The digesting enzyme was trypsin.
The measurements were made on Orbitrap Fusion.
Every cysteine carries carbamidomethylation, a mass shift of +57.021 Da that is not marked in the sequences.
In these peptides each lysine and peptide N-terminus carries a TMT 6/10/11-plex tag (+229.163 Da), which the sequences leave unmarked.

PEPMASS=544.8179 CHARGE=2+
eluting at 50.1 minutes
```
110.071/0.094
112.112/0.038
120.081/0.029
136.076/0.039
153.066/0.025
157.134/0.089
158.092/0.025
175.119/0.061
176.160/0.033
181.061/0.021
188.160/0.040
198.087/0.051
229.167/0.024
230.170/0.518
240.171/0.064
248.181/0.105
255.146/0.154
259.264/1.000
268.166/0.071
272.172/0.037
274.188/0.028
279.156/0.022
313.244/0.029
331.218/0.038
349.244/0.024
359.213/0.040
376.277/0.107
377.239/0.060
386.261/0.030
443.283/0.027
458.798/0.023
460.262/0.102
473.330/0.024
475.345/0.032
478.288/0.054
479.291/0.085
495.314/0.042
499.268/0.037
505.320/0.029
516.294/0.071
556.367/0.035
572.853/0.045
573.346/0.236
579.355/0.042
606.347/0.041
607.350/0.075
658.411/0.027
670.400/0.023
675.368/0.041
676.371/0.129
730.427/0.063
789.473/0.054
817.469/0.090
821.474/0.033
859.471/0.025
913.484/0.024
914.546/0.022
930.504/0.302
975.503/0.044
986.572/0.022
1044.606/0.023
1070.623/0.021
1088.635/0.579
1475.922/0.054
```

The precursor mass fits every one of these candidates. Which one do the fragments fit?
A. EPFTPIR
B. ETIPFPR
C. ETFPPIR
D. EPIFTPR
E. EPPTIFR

ETIPFPR, option B. Matched b and y ions stand at 3 for A, 9 for B, 4 for C, 5 for D and 3 for E.

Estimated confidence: confident
Ion assignments: 120.081 (F immonium), 158.092 (y1-NH3+), 175.119 (y1+), 230.170 (intact tag), 255.146 (y2-NH3+), 272.172 (y2+), 331.218 (a1+), 359.213 (b1+), 460.262 (b2+), 499.268 (y4-NH3+), 516.294 (y4+), 573.346 (b3+), 670.400 (b4+), 730.427 (y6+), 789.473 (a5+), 817.469 (b5+), 1088.635 (precursor+)